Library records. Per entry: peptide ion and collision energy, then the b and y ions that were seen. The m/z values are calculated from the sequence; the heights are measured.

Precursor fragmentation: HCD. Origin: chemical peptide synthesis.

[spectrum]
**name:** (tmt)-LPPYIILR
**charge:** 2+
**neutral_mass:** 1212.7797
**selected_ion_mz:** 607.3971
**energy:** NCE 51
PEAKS
	175.119;91 [y1+]
	288.203;15 [y2+]
	343.254;100 [b1+]
	401.287;9 [y3+]
	440.307;14 [b2+]
	514.371;10 [y4+]
	537.360;2 [b3+]
	677.434;12 [y5+]
	700.423;20 [b4+]
	774.487;12 [y6+]
	813.507;3 [b5+]
	871.540;15 [y7+]

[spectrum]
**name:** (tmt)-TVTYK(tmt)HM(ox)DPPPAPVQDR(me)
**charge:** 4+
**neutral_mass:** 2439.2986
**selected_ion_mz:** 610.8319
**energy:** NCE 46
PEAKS
	189.135;33 [y1+]
	266.148;8 [y4++]
	304.162;2 [y2+]
	314.674;7 [y5++]
	331.218;13 [b1+]
	396.910;8 [b6+++]
	398.719;3 [y7++]
	430.286;14 [b2+]
	432.220;7 [y3+]
	445.921;2 [b7+++]
	447.246;7 [y8++]
	484.264;14 [b8+++]
	516.615;1 [b9+++]
	526.331;100 [b5++]
	531.334;17 [b3+]
	594.861;20 [b6++]
	628.341;26 [y5+]
	668.378;1 [b7++]
	694.397;18 [b4+]
	699.378;10 [y6+]
	725.892;4 [b8++]
	796.431;29 [y7+]
	893.484;9 [y8+]
	990.537;8 [y9+]

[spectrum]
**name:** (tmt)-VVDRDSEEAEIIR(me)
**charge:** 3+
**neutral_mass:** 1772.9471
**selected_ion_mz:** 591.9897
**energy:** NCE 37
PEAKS
	189.135;100 [y1+]
	302.219;10 [y2+]
	329.239;38 [b1+]
	350.221;14 [b4++]
	407.735;33 [b5++]
	415.303;25 [y3+]
	428.307;33 [b2+]
	451.251;4 [b6++]
	515.772;14 [b7++]
	543.334;71 [b3+]
	544.345;23 [y4+]
	580.293;25 [b8++]
	615.382;31 [y5+]
	615.812;17 [b9++]
	616.318;44 [y10++]
	673.831;2 [y11++]
	680.333;84 [b10++]
	723.365;14 [y12++]
	736.875;30 [b11++]
	744.425;18 [y6+]
	793.417;17 [b12++]
	873.468;6 [y7+]
	960.500;9 [y8+]
	1075.527;6 [y9+]
	1359.659;6 [b10+]
	1472.743;1 [b11+]

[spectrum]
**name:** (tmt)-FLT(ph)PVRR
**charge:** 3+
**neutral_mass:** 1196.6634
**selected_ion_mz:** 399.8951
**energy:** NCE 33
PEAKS
	166.114;3 [y2++]
	175.119;40 [y1+]
	215.648;2 [y3++]
	264.174;100 [y4++]
	331.220;3 [y2+]
	377.239;54 [b1+]
	430.288;4 [y3+]
	490.323;23 [b2+]
	527.341;6 [y4+]